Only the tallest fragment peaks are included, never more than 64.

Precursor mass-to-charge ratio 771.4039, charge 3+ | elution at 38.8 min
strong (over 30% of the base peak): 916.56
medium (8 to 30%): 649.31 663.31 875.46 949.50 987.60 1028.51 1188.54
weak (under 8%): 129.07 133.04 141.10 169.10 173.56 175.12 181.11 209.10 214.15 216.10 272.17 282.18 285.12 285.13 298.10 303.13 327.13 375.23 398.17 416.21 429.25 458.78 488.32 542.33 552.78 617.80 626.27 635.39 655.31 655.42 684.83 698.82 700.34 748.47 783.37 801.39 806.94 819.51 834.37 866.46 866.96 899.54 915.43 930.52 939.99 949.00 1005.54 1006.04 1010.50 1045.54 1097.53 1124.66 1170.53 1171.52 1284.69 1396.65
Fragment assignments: y1 +R (175.12), y3 +LS (375.23), y4 +L (488.32), y5 +F (635.39), y6 +L (748.47), y7 +A (819.51), y8 +P (916.56), y8++ (458.78), y9 +A (987.60), y10 +H (1124.66), y11 +C[+57.0215] (1284.69), y14++ +TNL (806.94), y15++ +H (875.46), y16++ +F (949.00), y17++ +L (1005.54), b3 +SSQ (303.13), b4 +L (416.21), b6 +FH (700.34), b7 +T (801.39), b8 +N (915.43), b9 +L (1028.51), b10 +C[+57.0215] (1188.54), b11++ +H (663.31), b12 +A (1396.65), b12++ (698.82), y8-NH3 (899.54), y15-H2O++ (866.46), y15-NH3++ (866.96), y16-H2O++ (939.99), b3-H2O (285.12), b7-H2O (783.37), b9-H2O (1010.50), b10-H2O (1170.53), b10-NH3 (1171.52), internal-AP-CO (141.10), internal-AP (169.10), internal-HA-CO (181.11), internal-HA (209.10), internal-SQ (216.10), internal-PAL (282.18), internal-FH (285.13), internal-C[+57.0215]H (298.10), internal-PALF (429.25), internal-PALFL (542.33), internal-PALFLL (655.42), imm. C(cam) (133.04), y16++ isotope (949.50), y17++ isotope (1006.04)
Peptide: SSQLFHTNLC[+57.0215]HAPALFLLSR
How sure: high
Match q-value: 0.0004
Precursor neutral mass: 2311.190 Da
Order not fixed by the main ion series: S1-Q3, L18-S19

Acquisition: Digestion was done with trypsin. Acquired on Orbitrap Fusion.